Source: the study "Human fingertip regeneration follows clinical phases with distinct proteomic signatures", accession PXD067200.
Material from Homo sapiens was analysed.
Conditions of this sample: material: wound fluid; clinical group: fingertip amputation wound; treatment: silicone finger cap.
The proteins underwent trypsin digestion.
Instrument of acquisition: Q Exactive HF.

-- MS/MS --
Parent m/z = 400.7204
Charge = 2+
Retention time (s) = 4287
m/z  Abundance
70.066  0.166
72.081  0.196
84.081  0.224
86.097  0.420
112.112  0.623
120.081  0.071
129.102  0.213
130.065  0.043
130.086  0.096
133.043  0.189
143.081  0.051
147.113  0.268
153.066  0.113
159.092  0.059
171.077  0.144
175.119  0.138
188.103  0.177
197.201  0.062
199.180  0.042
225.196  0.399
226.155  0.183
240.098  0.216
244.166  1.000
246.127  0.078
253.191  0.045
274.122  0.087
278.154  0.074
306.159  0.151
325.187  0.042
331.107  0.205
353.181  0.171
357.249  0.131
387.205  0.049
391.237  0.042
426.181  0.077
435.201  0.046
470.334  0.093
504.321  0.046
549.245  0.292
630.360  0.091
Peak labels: 147.11 is y1 +K, 244.17 is y2 +P, 357.25 is y3 +L, 129.10 is y1-H2O, 130.09 is y1-NH3, 226.16 is y2-H2O, 426.18 is b4-H2O, 325.19 is internal NLP, 70.07 is immonium P, 84.08 is immonium K-NH3, 86.10 is immonium L/I
Peptide candidates:
1) TPMNLPK: highly likely
PTMs: none | Molecular formula: C35H61N9O10S | Explained intensity: 41% | Protein match: Kelch-like protein 2 (KLHL2, O95198) | Location: 301-307 | Neutral mass: 799.426 Da